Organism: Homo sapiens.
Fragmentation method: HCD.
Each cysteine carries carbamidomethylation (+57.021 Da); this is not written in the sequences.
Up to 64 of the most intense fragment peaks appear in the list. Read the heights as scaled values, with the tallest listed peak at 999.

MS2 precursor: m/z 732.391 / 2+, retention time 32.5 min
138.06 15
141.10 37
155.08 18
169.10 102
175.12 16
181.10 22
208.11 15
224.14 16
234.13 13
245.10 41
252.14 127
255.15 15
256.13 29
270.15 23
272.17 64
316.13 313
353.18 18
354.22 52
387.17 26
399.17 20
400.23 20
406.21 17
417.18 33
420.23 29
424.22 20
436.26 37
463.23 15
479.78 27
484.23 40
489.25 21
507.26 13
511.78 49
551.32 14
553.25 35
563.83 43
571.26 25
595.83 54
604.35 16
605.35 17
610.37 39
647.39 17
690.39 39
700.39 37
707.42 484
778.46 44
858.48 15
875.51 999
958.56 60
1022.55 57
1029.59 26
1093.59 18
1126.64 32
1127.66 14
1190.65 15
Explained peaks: 141.10: PA-CO internal, 155.08: b2-H2O, 169.10: PA internal, 175.12: y1, 245.10: M(ox)P internal, 252.14: TPA-H2O internal, 255.15: y2-NH3, 256.13: b3-H2O, 270.15: TPA internal, 272.17: y2, 316.13: PAM(ox) internal, 353.18: b4-H2O, 387.17: AM(ox)PA internal, 400.23: y3, 417.18: TPAM(ox) internal, 424.22: b5-H2O, 479.78: y9-CH4SO^2, 484.23: PAM(ox)PA internal, 511.78: y9^2, 563.83: y11-CH4SO^2, 571.26: b6-H2O, 595.83: y11^2, 604.35: PAPPLQ internal, 610.37: y5, 690.39: y6-NH3, 700.39: parent-CH4SO^2, 707.42: y6, 778.46: y7, 858.48: y8-NH3, 875.51: y8, 958.56: y9-CH4SO, 1022.55: y9, 1029.59: y10-CH4SO, 1093.59: y10, 1126.64: y11-CH4SO, 1190.65: y11
Proposed peptide: ATTPAM(ox)PAPPLQPR, 0.99
PTMs: oxidation on M6 | Chemical formula: C64H106N18O19S | Calculated mass: 1462.7602 Da | Bond coverage: 10 of 13 | Protein: Muscarinic acetylcholine receptor M4 (CHRM4, P08173) | Location: 318-331 | Precursor neutral mass: 1462.767 Da | Order not fixed by the main ion series: A1-T3, P10-L11